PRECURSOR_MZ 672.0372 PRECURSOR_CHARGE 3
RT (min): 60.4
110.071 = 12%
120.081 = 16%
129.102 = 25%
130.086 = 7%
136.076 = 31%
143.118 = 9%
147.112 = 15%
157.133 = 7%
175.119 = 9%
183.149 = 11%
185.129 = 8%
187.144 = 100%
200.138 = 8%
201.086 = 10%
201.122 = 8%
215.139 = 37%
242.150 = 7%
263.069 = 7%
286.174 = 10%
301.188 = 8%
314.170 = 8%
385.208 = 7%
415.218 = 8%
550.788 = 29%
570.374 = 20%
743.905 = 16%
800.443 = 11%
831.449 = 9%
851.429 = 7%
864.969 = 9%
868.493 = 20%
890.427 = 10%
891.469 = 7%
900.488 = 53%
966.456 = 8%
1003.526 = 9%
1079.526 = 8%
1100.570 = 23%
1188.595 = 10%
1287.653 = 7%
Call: TLAEIAKVELDNM[Oxidation]PLRGK 99%
Mods: oxidation on M13
Error: -1.5 ppm
Bond coverage: 8 of 17
Measured neutral mass: 2013.090 Da
Order not shown by the fragments: T1-L2, A6-V8, E9-D11, N12-M13, P14-G17
Ion assignments:
- 147.112: y1
- 570.374: y5
- 831.449: y7
- 1188.595: y10
- 743.905: y13++
- 800.443: y14++
- 864.969: y15++
- 900.488: y16++
- 215.139: b2
- 286.174: b3
- 415.218: b4
- 129.102: y1-H2O
- 130.086: y1-NH3
- 868.493: y16-CH4SO++
- 187.144: a2
- 157.133: LA-CO internal
- 185.129: LA internal
- 200.138: AK internal
- 201.086: AE internal
- 314.170: LAE internal
- 385.208: AEIA internal

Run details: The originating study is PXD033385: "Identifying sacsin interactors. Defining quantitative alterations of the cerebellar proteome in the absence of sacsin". Species listed for the study: Homo sapiens and Mus musculus. The protein sample was treated with trypsin for digestion. MS2 fragmentation method: HCD.